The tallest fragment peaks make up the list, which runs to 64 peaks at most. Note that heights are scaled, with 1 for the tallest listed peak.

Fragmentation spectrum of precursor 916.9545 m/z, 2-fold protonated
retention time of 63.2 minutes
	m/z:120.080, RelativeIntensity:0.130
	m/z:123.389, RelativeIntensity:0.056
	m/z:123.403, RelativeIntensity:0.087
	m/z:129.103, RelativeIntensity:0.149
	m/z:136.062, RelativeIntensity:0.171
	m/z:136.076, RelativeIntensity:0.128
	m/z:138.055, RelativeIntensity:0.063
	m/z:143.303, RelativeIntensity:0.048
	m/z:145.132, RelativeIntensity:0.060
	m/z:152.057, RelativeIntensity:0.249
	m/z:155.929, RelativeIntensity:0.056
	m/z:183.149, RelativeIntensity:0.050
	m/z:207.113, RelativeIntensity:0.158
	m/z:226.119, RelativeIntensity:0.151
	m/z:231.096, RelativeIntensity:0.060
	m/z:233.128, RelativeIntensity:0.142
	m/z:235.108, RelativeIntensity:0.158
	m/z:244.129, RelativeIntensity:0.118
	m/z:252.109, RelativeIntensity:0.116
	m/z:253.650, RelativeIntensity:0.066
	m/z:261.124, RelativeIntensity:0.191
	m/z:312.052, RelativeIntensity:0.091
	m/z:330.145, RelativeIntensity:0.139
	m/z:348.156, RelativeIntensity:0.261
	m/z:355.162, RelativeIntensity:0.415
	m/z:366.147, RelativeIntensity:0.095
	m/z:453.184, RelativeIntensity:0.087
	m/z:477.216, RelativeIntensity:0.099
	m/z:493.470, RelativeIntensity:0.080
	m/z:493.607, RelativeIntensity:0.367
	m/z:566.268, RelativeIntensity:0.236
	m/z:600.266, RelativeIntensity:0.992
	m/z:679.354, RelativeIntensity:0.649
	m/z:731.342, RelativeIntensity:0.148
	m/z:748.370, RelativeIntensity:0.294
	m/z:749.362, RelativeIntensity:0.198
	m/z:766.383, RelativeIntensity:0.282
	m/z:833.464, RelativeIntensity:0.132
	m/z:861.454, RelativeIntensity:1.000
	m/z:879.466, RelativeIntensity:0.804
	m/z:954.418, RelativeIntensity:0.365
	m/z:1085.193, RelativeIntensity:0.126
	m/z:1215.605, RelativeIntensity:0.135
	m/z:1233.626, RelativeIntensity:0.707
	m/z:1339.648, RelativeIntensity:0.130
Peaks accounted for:
861.454 → b8-H2O
600.266 → y5
879.466 → b8
1233.626 → b11
679.354 → b6
355.162 → int. PQE
954.418 → y8
748.370 → b7-H2O
766.383 → b7
348.156 → int. PYS
566.268 → b5
749.362 → b7-NH3
261.124 → int. PY
235.108 → y2-H2O
226.119 → int. PQ
233.128 → int. PY-CO
330.145 → int. PYS-H2O
1215.605 → b11-H2O
120.080 → immonium F
136.076 → immonium Y
252.109 → b2
453.184 → b4
Match: NHNSLLSLPQEPYSFS - near certain
Modifications: none | Calculated monoisotopic mass: 1831.8741 Da | Precursor error: +11.1 ppm | Share of listed intensity explained: 74% | Bond coverage: 7 of 15 | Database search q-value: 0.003 | Species: Homo sapiens

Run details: The sample was sourced from Homo sapiens. Experimental condition: strain: C1R.B*35:01; material: B-lymphoblastoid cells; genotype: transfected with HLA-B*35:01; treatment: uninfected; extract: HLA class I peptides immunopurified with W6/32 antibody; fraction: pool 9. Digestion: none; peptides measured without protease treatment. The experiment used Q Exactive as its mass spectrometer.